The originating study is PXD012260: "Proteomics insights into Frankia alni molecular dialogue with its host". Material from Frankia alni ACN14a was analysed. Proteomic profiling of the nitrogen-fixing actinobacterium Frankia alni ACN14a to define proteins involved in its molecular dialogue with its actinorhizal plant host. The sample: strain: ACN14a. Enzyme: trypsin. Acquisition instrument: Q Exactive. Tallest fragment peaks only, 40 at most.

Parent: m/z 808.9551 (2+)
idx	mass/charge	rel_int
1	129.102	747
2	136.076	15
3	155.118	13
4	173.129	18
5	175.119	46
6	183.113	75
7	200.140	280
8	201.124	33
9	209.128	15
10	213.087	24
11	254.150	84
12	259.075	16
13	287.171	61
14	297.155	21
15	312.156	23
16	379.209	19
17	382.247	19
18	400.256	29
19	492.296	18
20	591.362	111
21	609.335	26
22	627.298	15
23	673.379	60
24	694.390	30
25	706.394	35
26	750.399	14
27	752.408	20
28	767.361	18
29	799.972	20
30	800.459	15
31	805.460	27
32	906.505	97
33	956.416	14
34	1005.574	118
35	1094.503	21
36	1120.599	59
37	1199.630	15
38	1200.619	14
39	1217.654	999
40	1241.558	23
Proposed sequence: LSAKPDVTVDVIGFR, probability 0.99
Chemical formula: C73H121N19O22
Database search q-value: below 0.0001
Source protein: Cytochrome c oxidase subunit 2 (cyoA, Q0RFI0)
Residues: 114-128
Neutral mass: 1615.896 Da
Order taken from the database: G13-F14
Ion assignments: [(173.13, "a2"), (175.12, "y1"), (183.11, "b2-H2O"), (200.14, "internal-AK"), (201.12, "b2"), (213.09, "internal-PD"), (254.15, "b3-H2O"), (287.17, "internal-SAK"), (312.16, "internal-PDV"), (379.21, "y3"), (382.25, "b4-H2O"), (400.26, "b4"), (492.30, "y4"), (591.36, "y5"), (609.34, "y11++"), (627.30, "internal-PDVTVD"), (673.38, "y12++"), (706.39, "y6"), (752.41, "y14++"), (805.46, "y7"), (906.51, "y8"), (1005.57, "y9"), (1120.60, "y10"), (1200.62, "y11-NH3"), (1217.65, "y11")]